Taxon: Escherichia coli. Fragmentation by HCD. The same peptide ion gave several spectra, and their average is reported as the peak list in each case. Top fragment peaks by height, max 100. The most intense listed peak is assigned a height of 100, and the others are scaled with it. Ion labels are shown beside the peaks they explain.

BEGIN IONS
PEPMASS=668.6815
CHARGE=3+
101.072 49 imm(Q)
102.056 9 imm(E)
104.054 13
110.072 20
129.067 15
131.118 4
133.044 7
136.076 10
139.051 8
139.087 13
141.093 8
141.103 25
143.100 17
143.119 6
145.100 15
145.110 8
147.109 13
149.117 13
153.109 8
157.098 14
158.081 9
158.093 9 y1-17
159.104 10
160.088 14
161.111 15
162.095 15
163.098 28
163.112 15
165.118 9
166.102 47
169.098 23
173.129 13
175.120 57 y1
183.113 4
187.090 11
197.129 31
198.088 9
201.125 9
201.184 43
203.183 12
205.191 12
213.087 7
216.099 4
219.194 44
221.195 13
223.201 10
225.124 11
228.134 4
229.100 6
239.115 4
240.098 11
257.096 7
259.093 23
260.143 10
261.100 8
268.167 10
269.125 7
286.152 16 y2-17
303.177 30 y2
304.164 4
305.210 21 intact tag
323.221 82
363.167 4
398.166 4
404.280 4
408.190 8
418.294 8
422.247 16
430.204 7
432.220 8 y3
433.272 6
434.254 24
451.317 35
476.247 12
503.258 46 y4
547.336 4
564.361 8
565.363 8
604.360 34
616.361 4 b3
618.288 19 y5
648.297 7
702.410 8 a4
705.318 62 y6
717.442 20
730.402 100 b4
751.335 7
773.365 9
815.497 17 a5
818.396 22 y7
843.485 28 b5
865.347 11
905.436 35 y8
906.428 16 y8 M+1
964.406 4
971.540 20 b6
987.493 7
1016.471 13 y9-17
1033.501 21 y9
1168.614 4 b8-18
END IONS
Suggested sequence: (+304.21)-Q(-17.03)ISNLQQSISDAEQR
Confidence: secure, 99%
Close rivals: none in contention
Chemical formula: C76[13C]7H138N25[15N]O31; Backbone bonds with an ion: 12 of 14; Order taken from the database: Q1-S3